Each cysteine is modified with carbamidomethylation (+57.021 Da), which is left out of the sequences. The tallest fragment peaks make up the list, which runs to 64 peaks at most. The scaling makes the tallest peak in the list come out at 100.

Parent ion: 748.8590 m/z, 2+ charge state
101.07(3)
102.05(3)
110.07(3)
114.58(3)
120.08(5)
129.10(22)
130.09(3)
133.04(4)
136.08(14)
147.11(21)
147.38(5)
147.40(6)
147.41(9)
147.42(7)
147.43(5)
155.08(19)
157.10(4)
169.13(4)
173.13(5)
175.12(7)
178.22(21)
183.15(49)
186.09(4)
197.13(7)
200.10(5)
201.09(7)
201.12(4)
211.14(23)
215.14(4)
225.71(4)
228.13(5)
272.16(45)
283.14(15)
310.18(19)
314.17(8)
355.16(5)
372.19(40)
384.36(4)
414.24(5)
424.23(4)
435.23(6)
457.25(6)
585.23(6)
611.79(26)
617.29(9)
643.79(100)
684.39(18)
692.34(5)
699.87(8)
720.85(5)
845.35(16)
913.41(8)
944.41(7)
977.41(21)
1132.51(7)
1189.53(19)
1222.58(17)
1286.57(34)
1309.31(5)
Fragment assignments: 147.11 [y1], 310.18 [y2], 585.23 [y4], 845.35 [y6], 944.41 [y7], 1132.51 [y9], 1189.53 [y10], 1286.57 [y11], 643.79 [y11 2+], 211.14 [b2], 129.10 [y1-H2O], 130.09 [y1-NH3], 1222.58 [y11-CH4SO], 611.79 [y11-CH4SO 2+], 183.15 [a2], 155.08 [int PG], 173.13 [int TV-CO], 201.12 [int TV], 133.04 [imm(C(cam))], 136.08 [imm(Y)]
Rank 1: PLPGSTVM[Oxidation]LCDYK
Estimated probability: 99%
Mods: oxidation on M8
Theoretical neutral mass: 1495.7051 Da
Precursor mass error: -1.1 ppm
Intensity explained: 55%
Bond coverage: 8 of 12
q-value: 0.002
Observed mass: 1495.703 Da

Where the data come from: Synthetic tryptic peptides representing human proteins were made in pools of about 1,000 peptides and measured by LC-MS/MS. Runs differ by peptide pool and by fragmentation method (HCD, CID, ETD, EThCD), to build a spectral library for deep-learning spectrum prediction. The sample: run type: standard; material: synthetic tryptic peptide pool. MS instrument: Orbitrap Fusion ETD | fragmentation: HCD. Material: synthetic peptides.